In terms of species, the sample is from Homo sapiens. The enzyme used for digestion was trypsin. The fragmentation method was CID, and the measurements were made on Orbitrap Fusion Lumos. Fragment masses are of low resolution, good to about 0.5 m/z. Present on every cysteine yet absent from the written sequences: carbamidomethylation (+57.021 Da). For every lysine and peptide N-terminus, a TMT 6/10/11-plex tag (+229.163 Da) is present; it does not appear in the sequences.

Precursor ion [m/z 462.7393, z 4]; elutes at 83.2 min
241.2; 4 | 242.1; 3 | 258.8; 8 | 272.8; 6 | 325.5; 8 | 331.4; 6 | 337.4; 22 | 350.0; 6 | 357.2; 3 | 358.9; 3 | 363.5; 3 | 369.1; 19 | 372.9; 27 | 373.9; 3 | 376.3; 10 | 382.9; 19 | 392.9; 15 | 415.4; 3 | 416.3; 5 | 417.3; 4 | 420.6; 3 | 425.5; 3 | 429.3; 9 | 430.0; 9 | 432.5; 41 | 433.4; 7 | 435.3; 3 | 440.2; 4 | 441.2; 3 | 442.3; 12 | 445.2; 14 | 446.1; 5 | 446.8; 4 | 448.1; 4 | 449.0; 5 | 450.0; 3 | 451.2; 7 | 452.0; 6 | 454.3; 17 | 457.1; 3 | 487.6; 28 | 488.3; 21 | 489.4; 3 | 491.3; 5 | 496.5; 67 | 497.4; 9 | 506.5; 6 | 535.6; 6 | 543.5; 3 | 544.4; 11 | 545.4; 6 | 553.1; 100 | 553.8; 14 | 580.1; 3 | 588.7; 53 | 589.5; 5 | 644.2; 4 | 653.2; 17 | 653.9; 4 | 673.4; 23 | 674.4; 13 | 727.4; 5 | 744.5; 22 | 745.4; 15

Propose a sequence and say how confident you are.
WQEALQVAEHHDR, confident

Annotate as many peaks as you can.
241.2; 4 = n/a | 242.1; 3 = n/a | 258.8; 8 = n/a | 272.8; 6 = n/a | 325.5; 8 = n/a | 331.4; 6 = n/a | 337.4; 22 = n/a | 350.0; 6 = n/a | 357.2; 3 = n/a | 358.9; 3 = n/a | 363.5; 3 = n/a | 369.1; 19 = y(9)+++ | 372.9; 27 = n/a | 373.9; 3 = n/a | 376.3; 10 = n/a | 382.9; 19 = y(6)++ | 392.9; 15 = y(10)+++ | 415.4; 3 = n/a | 416.3; 5 = b(1) | 417.3; 4 = n/a | 420.6; 3 = n/a | 425.5; 3 = n/a | 429.3; 9 = n/a | 430.0; 9 = n/a | 432.5; 41 = y(7)++ | 433.4; 7 = n/a | 435.3; 3 = n/a | 440.2; 4 = n/a | 441.2; 3 = n/a | 442.3; 12 = n/a | 445.2; 14 = n/a | 446.1; 5 = n/a | 446.8; 4 = n/a | 448.1; 4 = n/a | 449.0; 5 = n/a | 450.0; 3 = n/a | 451.2; 7 = n/a | 452.0; 6 = n/a | 454.3; 17 = n/a | 457.1; 3 = n/a | 487.6; 28 = n/a | 488.3; 21 = n/a | 489.4; 3 = n/a | 491.3; 5 = n/a | 496.5; 67 = y(8)++ | 497.4; 9 = n/a | 506.5; 6 = n/a | 535.6; 6 = n/a | 543.5; 3 = n/a | 544.4; 11 = b(2) | 545.4; 6 = n/a | 553.1; 100 = y(9)++ | 553.8; 14 = n/a | 580.1; 3 = n/a | 588.7; 53 = y(10)++ | 589.5; 5 = n/a | 644.2; 4 = n/a | 653.2; 17 = y(11)++ | 653.9; 4 = n/a | 673.4; 23 = b(3) | 674.4; 13 = b(3) iso1 | 727.4; 5 = n/a | 744.5; 22 = b(4) | 745.4; 15 = n/a